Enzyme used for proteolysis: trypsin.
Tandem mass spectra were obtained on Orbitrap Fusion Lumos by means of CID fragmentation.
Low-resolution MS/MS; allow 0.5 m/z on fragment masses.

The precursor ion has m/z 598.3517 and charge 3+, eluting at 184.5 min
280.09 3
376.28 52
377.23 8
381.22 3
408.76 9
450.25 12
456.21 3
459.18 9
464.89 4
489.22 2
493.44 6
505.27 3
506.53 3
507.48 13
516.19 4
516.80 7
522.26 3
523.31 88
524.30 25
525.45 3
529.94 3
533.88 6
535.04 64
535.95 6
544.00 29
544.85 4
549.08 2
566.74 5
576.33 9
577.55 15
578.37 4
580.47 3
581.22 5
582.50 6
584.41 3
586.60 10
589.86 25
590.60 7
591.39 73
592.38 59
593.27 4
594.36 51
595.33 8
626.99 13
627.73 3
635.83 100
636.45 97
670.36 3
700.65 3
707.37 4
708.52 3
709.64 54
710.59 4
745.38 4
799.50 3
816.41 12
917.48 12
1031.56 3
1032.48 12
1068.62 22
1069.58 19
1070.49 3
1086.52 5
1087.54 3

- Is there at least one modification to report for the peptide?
  Yes, the peptide has a TMT 6/10/11-plex tag on the N-terminus and a TMT 6/10/11-plex tag on K12.

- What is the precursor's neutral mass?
  In daltons, 1792.033, from (m/z − 1.00728) × 3.

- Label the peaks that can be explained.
  y1 (376.28) | y2 (523.31) | y3 (594.36) | y4 (707.37) | b4 (670.36) | b5 (799.50) | b6++ (464.89) | b7++ (493.44) | b8 (1086.52) | b8++ (544.00) | b10++ (635.83) | b11++ (709.64) | y2-H2O (505.27) | y3-H2O (576.33) | b8-H2O (1068.62) | b8-H2O++ (535.04) | b9-H2O++ (591.39) | b10-H2O++ (626.99) | y1 isotope (377.23) | y2 isotope (524.30) | y3 isotope (595.33) | b8-H2O isotope (1069.58) | b8 isotope (1087.54)

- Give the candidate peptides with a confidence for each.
  [+229.1629]-EVVLEEGTIAFK[+229.1629] - 99%